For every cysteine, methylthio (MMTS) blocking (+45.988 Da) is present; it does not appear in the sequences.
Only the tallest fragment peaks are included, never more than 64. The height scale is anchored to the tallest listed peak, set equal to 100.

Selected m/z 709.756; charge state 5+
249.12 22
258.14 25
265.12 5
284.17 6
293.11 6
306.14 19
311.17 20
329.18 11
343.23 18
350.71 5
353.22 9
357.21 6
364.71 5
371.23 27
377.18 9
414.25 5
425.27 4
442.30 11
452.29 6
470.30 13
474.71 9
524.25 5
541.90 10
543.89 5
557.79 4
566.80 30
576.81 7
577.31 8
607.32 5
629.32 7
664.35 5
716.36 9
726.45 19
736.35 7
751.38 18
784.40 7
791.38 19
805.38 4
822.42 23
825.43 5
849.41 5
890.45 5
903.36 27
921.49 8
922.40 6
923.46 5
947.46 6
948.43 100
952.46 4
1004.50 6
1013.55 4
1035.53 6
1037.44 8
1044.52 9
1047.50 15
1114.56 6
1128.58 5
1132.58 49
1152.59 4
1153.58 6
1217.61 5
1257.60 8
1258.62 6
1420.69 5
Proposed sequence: TFGAISLSTDYEDSKLHFGPFVPNVASGHSVHK
Match confidence: 0.90
Elemental formula: C161H238N42O49
Monoisotopic mass: 3543.7423 Da
Matched intensity: 37%
Bond coverage: 13 of 32
Precursor neutral mass: 3543.744 Da
Order not shown by the fragments: T1-F2, I5-L7, T9-V22, H29-V31, H32-K33
Fragment matches: y2 284.17, y5 607.32, y6 664.35, y7 751.38, y8 822.42, y9 921.49, y10 1035.53, y11 1132.58, y11^2+ 566.80, y25^3+ 923.46, y26^3+ 952.46, b2 249.12, b3 306.14, b4 377.18, y11-H2O 1114.56, y11-H2O^2+ 557.79, internal VAS 258.14, internal VPN 311.17, internal GAIS 329.18

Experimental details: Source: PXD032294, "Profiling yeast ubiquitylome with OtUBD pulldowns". The sample was obtained from Saccharomyces cerevisiae. Cleaved with trypsin. The peptides were measured on Q Exactive.